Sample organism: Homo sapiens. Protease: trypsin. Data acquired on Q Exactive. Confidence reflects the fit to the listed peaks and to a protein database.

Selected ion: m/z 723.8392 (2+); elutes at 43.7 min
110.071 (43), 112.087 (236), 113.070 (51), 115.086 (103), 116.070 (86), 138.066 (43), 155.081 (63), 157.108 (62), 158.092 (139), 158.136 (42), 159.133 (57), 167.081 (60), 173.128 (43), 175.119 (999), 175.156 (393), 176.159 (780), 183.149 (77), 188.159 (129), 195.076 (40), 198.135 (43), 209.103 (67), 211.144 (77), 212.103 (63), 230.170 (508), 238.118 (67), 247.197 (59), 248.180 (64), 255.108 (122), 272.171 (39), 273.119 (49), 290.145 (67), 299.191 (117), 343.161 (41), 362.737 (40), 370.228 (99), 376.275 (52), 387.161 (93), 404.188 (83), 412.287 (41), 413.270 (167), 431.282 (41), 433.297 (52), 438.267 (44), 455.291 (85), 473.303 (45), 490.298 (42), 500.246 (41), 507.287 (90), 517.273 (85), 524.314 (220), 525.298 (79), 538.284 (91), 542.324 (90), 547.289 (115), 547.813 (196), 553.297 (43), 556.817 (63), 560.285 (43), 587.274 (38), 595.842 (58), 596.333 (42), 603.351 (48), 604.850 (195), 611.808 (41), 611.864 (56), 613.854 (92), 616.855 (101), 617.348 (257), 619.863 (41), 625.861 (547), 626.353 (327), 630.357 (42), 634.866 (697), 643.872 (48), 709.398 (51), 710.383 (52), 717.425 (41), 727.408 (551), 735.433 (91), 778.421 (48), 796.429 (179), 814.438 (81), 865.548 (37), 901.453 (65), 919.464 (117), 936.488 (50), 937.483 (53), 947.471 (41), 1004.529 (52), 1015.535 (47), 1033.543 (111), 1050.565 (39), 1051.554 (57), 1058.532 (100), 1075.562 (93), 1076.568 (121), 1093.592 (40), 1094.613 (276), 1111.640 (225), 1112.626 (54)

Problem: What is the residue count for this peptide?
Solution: Length: 9 residues.

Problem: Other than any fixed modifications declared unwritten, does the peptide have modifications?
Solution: Yes: a TMT 6/10/11-plex tag on the N-terminus, phosphorylation on S1 and phosphorylation on S3.

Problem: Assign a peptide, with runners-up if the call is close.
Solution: (+229.16)-S(+79.97)RS(+79.97)PLLNDR, probability 0.99

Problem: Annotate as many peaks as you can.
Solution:
* 112.087 = immonium R-NH3
* 157.108 = y_1-H2O
* 158.092 = y_1-NH3
* 175.119 = y_1
* 230.170 = whole tag
* 273.119 = y_2-NH3
* 290.145 = y_2
* 343.161 = int. LND
* 387.161 = y_3-NH3
* 404.188 = y_3
* 438.267 = int. PLLN
* 455.291 = b_2-H3PO4
* 500.246 = y_4-NH3
* 517.273 = y_4
* 553.297 = int. PLLND
* 630.357 = y_5
* 709.398 = y_6-H2O
* 710.383 = y_6-NH3
* 727.408 = y_6
* 796.429 = y_7-H3PO4

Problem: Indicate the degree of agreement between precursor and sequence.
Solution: The calculated m/z comes out at 723.8389, for an error of +0.4 ppm.

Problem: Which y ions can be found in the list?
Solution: y1, y2, y3, y4, y5 and y6.

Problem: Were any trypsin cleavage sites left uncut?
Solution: 1, on the C-terminal side of R2.